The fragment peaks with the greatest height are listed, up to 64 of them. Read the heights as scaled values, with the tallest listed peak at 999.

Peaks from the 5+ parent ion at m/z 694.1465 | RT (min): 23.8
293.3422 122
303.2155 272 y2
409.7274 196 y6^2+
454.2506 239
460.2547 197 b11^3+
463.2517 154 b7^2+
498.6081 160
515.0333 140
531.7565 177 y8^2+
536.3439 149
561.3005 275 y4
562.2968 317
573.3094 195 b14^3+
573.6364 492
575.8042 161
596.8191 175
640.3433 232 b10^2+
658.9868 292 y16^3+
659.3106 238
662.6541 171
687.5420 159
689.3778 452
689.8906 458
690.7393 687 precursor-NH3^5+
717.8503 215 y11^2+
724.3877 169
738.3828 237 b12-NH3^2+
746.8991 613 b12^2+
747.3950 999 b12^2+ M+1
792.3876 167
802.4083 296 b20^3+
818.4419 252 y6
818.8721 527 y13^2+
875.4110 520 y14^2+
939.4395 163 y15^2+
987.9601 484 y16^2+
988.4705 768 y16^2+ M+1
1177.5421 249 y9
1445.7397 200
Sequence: RRPEEKEPEKVNPQISDEKDEDEKEEKR
How sure: 0.90
Chemical formula: C143H236N44O56
Precursor mass error: -0.3 ppm
Cleavages seen: 13 of 27
Stretches of unproven order: R1-E7, P8-K10, S16-D17, E18-K19, E21-D22, E23-K24, K27-R28

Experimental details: Origin (species): Homo sapiens. Recorded for this sample: material: cultured colon cancer cells; method: Q Exactive LC-MS/MS. Enzymatic digestion was performed using trypsin. Fragmented by HCD.